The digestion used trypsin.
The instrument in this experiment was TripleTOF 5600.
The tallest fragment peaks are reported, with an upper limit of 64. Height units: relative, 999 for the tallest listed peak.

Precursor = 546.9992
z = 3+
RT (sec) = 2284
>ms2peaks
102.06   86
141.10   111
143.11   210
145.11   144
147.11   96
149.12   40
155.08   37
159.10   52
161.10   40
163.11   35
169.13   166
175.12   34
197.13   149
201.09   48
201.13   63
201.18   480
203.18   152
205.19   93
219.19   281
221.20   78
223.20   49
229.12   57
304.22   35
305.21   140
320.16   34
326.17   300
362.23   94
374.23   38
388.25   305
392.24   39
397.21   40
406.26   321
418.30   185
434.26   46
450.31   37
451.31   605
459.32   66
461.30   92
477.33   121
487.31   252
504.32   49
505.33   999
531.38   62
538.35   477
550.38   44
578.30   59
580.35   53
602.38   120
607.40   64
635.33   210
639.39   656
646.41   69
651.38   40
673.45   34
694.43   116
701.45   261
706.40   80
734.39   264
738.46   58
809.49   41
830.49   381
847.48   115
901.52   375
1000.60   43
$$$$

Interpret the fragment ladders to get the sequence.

Precursor m/z 546.9992 at 3+ works out to 1637.976 Da neutral mass.

For the y series, read from the C-terminus and start from water plus a proton (19.018):
y1 451.31: +432.29 = K(+304.21)
y2 538.35: +87.04 = S
y3 639.39: +101.04 = T
y4 738.46: +99.07 = V
y5 809.49: +71.03 = A
Interval from the last y ion to the full peptide (MH+): 829.49 = residues left unassigned

Series: b; read from: N-terminus; start: a proton (1.007):
b1 406.26: +405.25 = T with the terminal +304.21
b2 505.33: +99.07 = V
b3 602.38: +97.05 = P
b4 701.45: +99.07 = V
b5 830.49: +129.04 = E
b6 901.52: +71.03 = A
b7 1000.60: +99.08 = V
MH+ - H2O - last b ion: 620.37 = residues left unassigned

The peptide that matches is [iTRAQ8plex]-TVPVEAVTSK[iTRAQ8plex], with a calculated mass of 1637.981 Da.

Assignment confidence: confident
Fragment matches: 201.09 [internal-EA]; 229.12 [internal-VE]; 305.21 [intact tag]; 397.21 [internal-PVEA]; 406.26 [b1+]; 451.31 [y1+]; 477.33 [a2+]; 487.31 [b2-H2O+]; 505.33 [b2+]; 538.35 [y2+]; 602.38 [b3+]; 639.39 [y3+]; 673.45 [a4+]; 701.45 [b4+]; 738.46 [y4+]; 809.49 [y5+]; 830.49 [b5+]; 901.52 [b6+]; 1000.60 [b7+]